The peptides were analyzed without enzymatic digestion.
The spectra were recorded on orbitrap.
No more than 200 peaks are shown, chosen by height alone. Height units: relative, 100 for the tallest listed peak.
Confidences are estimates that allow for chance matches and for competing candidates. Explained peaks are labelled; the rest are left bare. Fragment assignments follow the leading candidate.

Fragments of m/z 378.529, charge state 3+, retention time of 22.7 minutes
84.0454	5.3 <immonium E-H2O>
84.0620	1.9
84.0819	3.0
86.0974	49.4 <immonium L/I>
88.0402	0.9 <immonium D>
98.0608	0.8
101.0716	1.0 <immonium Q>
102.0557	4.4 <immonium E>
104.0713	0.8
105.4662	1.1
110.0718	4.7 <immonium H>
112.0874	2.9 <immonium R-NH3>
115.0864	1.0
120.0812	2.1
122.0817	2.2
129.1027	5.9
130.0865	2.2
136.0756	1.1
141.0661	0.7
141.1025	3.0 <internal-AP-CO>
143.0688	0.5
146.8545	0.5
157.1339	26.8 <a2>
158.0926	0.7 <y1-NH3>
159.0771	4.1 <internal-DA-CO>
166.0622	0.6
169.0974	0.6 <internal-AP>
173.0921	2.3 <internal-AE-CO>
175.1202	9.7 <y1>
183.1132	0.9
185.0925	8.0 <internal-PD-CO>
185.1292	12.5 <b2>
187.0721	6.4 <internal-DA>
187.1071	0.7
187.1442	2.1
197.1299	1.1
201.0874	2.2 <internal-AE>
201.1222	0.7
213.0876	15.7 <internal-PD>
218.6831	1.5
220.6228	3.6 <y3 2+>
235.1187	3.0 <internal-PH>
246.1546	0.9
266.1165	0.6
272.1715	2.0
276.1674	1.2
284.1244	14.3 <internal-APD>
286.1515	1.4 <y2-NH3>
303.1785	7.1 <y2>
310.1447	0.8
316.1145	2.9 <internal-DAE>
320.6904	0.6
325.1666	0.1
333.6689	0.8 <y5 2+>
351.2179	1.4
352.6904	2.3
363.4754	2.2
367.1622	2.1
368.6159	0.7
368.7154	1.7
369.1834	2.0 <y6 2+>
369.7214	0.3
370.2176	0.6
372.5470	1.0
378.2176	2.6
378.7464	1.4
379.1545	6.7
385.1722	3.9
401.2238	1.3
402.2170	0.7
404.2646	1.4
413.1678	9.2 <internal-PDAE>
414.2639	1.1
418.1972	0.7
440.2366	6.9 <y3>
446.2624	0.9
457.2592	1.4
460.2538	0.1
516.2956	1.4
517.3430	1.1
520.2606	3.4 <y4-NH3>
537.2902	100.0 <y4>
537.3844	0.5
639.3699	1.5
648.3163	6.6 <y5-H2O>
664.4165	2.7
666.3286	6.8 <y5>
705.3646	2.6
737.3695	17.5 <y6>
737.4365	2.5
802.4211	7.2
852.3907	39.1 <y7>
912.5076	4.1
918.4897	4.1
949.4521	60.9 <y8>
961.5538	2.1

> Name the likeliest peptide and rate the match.
LAPDAEPHQR
Certainty: 0.99

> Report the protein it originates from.
EKC/KEOPS complex subunit LAGE3 (LAGE3, Q14657), residues 82 to 91.

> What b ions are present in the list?
b2.